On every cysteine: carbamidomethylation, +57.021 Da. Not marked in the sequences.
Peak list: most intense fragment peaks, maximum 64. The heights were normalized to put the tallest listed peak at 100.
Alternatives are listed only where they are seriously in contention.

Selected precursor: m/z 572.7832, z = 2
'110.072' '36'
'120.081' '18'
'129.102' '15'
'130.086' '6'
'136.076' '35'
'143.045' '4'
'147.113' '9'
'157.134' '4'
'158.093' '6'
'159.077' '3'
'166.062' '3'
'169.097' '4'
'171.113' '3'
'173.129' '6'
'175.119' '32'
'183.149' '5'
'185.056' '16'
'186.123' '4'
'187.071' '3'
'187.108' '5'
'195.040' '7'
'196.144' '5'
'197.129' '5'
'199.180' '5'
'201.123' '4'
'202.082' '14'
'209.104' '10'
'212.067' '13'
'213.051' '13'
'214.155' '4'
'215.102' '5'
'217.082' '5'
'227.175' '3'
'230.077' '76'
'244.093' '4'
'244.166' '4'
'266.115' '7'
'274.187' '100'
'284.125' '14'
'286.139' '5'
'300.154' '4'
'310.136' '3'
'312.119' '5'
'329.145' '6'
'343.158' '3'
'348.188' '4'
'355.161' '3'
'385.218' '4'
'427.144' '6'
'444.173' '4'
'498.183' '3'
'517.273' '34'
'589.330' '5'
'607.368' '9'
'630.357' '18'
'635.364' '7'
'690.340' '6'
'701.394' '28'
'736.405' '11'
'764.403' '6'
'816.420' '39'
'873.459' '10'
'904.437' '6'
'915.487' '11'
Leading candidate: DNVDAIGADVR (0.99)
Mass error: -0.1 ppm; Intensity explained: 59%; Bond coverage: 7 of 10; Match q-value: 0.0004; Source protein: Mannose-6-phosphate isomerase (LOC118269897, A0A2H1VVA5); Position in protein: 68-78; Residues the ladder does not order: D1-N2, G7-D9
Assigned peaks:
m/z 158.09: y1-17
m/z 159.08: internal-DA-28
m/z 171.11: internal-IG
m/z 175.12: y1
m/z 187.07: internal-DA
m/z 187.11: internal-VD-28
m/z 202.08: a2
m/z 212.07: b2-18
m/z 213.05: b2-17
m/z 215.10: internal-VD
m/z 230.08: b2
m/z 244.09: internal-GAD
m/z 274.19: y2
m/z 286.14: internal-VDA
m/z 300.15: internal-DAI
m/z 312.12: b3-17
m/z 329.15: b3
m/z 343.16: internal-GADV
m/z 427.14: b4-17
m/z 444.17: b4
m/z 498.18: b5-17
m/z 517.27: y5
m/z 630.36: y6
m/z 701.39: y7
m/z 816.42: y8
m/z 915.49: y9

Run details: The study covers Spodoptera frugiperda and Trichoplusia ni. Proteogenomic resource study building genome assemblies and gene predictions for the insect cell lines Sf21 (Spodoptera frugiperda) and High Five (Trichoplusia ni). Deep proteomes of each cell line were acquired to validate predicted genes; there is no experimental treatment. Recorded for this sample: strain: Sf21; material: cells; extract: tryptic peptides, high pH reversed-phase prefractionated; method: MaxQuant Andromeda peak list, HCD FTMS. The proteins were cleaved with trypsin. Fragment m/z values are singly charged equivalents where a charge could be assigned, and as recorded otherwise.